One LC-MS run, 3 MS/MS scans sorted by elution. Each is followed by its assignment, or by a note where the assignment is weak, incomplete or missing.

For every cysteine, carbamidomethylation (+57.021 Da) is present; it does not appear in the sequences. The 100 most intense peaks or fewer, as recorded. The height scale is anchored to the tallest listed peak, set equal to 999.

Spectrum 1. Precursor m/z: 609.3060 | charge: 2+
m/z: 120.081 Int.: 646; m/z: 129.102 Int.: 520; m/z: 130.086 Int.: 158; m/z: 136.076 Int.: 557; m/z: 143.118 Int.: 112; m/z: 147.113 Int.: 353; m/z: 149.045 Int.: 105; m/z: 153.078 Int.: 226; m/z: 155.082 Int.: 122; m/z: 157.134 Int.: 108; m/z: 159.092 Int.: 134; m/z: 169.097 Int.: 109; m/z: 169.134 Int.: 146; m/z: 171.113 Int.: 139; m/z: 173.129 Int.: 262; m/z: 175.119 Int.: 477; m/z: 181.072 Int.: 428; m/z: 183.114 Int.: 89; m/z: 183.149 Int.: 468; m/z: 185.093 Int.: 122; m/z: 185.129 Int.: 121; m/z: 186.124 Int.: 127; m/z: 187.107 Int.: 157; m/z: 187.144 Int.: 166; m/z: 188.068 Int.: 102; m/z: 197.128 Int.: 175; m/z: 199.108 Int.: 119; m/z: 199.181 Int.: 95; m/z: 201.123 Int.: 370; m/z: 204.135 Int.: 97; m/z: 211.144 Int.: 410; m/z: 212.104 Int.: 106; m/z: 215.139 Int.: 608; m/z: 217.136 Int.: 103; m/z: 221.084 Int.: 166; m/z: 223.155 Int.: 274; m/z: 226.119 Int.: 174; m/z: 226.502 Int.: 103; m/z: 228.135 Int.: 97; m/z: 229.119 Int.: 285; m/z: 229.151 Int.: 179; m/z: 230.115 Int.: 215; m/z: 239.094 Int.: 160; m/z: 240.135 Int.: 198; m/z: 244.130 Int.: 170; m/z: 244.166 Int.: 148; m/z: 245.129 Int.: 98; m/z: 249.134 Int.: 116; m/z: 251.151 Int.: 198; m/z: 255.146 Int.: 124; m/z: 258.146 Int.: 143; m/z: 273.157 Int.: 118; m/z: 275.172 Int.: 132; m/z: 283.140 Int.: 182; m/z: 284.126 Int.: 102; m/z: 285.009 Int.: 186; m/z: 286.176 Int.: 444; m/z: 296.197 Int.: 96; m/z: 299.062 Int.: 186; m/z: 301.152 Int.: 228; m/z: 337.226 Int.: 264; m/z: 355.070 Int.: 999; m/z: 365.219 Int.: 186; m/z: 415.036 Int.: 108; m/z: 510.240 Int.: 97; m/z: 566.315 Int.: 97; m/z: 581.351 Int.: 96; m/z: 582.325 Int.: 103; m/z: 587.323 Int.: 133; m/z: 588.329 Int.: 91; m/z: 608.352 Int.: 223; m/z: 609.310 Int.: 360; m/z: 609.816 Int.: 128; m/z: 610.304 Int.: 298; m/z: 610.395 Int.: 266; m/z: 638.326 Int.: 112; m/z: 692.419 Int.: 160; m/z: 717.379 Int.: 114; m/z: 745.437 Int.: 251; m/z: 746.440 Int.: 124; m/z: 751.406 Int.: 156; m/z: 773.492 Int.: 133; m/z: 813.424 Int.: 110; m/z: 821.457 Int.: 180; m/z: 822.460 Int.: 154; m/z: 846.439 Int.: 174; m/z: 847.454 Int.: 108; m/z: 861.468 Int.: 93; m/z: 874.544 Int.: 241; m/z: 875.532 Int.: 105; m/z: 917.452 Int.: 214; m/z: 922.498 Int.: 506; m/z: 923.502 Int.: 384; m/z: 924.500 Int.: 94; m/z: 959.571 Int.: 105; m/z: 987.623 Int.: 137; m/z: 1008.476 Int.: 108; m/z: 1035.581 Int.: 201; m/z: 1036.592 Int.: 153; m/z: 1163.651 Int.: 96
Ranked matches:
* (+43.01)-GSLAEEALEAGK	0.35
Assigned peaks: [(129.102, "y1-H2O"), (130.086, "y1-NH3"), (147.113, "y1"), (186.124, "y2-H2O"), (187.107, "y2-NH3"), (188.068, "b2"), (204.135, "y2"), (258.146, "y3-NH3"), (273.157, "a3"), (275.172, "y3"), (283.140, "b3-H2O"), (301.152, "b3"), (717.379, "y7"), (917.452, "y9")]

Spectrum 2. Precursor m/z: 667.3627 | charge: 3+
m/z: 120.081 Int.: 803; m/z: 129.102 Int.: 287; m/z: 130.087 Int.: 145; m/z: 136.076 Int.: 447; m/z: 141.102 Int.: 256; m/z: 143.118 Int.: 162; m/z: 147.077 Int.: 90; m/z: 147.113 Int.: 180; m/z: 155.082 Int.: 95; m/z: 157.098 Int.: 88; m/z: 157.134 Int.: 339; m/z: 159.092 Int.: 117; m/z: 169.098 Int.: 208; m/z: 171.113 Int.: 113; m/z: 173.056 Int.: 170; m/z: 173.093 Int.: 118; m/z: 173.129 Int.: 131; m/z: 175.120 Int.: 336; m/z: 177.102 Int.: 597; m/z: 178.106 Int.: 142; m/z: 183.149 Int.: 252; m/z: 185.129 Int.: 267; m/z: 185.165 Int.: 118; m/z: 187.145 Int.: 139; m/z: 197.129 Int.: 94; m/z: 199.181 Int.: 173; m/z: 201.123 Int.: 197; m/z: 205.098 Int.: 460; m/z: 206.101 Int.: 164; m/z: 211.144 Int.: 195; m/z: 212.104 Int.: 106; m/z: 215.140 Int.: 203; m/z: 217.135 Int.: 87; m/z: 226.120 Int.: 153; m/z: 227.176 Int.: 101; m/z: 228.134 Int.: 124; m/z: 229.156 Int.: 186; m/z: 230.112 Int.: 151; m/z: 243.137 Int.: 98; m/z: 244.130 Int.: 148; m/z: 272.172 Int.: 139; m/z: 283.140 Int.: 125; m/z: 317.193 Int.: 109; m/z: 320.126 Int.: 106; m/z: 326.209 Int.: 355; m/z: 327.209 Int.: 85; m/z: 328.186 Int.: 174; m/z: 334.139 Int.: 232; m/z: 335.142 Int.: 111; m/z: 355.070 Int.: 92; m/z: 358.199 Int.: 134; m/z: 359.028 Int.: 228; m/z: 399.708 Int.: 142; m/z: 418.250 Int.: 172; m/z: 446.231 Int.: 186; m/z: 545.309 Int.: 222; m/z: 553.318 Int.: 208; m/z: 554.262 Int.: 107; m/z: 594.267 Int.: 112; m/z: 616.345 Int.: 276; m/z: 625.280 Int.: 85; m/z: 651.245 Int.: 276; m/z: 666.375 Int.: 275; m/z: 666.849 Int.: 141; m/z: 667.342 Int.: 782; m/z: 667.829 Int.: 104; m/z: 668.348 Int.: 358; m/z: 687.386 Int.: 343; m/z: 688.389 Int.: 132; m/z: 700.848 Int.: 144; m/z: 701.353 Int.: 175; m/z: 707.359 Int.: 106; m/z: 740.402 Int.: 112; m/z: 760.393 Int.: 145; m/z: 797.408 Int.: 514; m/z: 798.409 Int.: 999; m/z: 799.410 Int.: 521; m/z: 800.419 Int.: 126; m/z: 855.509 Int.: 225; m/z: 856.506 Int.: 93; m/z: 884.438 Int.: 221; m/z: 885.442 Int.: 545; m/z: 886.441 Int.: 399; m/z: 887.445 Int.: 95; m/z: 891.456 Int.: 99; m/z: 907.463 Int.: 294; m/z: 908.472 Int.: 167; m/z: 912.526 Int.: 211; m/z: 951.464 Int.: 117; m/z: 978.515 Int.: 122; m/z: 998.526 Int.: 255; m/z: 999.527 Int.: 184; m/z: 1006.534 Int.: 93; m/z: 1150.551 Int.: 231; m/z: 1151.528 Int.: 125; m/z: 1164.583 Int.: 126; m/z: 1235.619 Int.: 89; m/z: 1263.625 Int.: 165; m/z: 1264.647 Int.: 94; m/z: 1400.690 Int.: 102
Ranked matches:
* LATTLVHLGDYQAAVEAAR as its M+1 isotope	0.99
Calculated monoisotopic mass: 1998.0534 Da
Assigned peaks: [(136.076, "imm Y"), (157.134, "a2"), (175.120, "y1"), (185.129, "b2"), (317.193, "y3"), (399.708, "y8-NH3^2"), (446.231, "y4"), (545.309, "y5"), (616.345, "y6"), (687.386, "y7"), (688.389, "y7 isotope"), (700.848, "y13^2"), (701.353, "y13^2 isotope"), (798.409, "y8-NH3"), (799.410, "y8-NH3 isotope"), (800.419, "y8-NH3 2nd isotope"), (978.515, "y9"), (1150.551, "y11"), (1263.625, "y12"), (1400.690, "y13")]

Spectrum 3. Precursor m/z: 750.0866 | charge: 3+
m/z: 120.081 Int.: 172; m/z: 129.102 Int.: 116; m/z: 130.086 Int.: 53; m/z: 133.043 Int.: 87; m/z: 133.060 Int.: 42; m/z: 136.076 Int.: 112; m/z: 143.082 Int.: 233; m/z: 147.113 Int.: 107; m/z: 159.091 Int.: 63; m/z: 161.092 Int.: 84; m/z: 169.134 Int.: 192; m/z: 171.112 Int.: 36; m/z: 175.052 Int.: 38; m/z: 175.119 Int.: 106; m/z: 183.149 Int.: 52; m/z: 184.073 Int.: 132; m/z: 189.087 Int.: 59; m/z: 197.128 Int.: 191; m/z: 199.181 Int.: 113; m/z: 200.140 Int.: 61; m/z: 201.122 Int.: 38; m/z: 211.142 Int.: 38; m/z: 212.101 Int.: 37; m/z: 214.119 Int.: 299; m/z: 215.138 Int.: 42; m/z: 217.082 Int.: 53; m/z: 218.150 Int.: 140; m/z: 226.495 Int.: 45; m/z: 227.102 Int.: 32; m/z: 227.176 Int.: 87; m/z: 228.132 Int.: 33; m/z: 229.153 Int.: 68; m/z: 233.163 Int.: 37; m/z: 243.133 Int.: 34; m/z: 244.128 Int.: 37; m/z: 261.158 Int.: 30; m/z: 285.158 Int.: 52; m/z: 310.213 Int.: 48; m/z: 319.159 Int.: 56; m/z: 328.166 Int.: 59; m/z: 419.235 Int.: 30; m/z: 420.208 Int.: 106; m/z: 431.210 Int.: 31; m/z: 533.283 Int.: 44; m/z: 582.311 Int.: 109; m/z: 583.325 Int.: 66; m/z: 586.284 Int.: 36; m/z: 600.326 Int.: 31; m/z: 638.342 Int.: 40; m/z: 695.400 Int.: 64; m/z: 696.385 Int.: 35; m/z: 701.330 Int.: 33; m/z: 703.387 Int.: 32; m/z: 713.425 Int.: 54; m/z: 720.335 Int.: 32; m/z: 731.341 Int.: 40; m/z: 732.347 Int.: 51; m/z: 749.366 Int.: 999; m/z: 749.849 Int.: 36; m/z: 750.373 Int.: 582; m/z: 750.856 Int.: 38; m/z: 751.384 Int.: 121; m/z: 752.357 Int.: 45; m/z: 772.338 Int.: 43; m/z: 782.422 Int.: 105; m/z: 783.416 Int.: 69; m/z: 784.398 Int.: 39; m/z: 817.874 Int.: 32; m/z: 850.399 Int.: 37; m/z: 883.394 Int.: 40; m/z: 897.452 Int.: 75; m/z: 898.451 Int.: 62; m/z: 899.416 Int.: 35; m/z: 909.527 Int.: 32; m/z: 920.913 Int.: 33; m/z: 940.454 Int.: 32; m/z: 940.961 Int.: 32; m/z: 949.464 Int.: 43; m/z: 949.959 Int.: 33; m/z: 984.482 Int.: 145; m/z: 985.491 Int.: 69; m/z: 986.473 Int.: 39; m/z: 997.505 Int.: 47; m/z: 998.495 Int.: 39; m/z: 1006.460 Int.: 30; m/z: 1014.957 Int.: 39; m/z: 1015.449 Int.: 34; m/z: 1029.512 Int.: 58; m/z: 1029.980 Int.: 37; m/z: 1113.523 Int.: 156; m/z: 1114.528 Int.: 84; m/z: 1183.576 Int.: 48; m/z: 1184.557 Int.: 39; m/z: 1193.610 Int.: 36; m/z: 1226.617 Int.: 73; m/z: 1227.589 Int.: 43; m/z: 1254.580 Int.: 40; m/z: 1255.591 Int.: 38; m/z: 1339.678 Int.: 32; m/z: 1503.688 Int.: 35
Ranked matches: unknown

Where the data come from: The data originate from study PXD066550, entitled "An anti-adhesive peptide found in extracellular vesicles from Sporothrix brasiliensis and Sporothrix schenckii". Taxon: Sporothrix sp. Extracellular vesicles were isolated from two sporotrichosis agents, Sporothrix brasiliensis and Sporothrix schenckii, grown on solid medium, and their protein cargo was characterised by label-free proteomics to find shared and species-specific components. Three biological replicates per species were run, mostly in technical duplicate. The sample was digested using trypsin. The measurements used Orbitrap Exploris 480 as the mass spectrometer and HCD for fragmentation.